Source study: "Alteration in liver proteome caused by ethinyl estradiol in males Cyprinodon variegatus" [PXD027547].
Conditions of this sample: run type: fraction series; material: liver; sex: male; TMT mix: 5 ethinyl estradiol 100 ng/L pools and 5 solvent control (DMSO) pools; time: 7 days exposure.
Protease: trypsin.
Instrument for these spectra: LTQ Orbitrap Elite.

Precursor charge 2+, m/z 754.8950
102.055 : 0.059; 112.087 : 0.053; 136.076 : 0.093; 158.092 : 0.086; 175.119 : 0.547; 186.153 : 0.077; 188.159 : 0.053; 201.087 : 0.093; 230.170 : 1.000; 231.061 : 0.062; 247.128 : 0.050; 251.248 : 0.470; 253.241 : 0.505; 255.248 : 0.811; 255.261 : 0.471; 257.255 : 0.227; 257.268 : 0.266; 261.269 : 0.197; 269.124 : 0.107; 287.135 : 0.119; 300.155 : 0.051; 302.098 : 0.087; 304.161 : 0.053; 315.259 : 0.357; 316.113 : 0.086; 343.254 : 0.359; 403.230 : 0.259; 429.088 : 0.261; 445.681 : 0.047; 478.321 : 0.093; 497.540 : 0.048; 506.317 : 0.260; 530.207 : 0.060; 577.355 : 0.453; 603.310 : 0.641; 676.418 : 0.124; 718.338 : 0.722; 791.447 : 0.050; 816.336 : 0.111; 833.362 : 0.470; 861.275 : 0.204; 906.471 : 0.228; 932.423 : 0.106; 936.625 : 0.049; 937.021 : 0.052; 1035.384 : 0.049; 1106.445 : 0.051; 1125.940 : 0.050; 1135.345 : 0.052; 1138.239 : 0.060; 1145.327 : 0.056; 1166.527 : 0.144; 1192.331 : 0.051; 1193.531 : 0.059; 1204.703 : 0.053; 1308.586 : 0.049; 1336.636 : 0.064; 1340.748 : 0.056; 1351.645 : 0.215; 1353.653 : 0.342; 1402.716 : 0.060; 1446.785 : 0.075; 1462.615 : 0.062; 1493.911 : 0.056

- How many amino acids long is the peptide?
  Its length is 11 residues.

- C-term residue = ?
  Residue: arginine (R).

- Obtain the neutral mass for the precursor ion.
  The expression (m/z − 1.00728) × 2 evaluates to 1507.775 Da.

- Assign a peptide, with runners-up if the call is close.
  (+229.16)-LYAVN(+0.98)DAEVER
ID confidence: high
Next best: none found

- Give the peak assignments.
  m/z 102.055: imm. E
m/z 112.087: imm. R-NH3
m/z 136.076: imm. Y
m/z 158.092: y(1)-NH3
m/z 175.119: y(1)
m/z 201.087: internal AE
m/z 230.170: tag ion
m/z 231.061: internal N(+0.98)D
m/z 287.135: y(2)-NH3
m/z 300.155: internal AEV
m/z 302.098: internal N(+0.98)DA
m/z 304.161: y(2)
m/z 315.259: a(1)
m/z 316.113: internal DAE
m/z 343.254: b(1)
m/z 403.230: y(3)
m/z 478.321: a(2)
m/z 506.317: b(2)
m/z 577.355: b(3)
m/z 603.310: y(5)
m/z 676.418: b(4)
m/z 718.338: y(6)
m/z 791.447: b(5)
m/z 816.336: y(7)-NH3
m/z 833.362: y(7)
m/z 906.471: b(6)
m/z 932.423: y(8)
m/z 1166.527: y(10)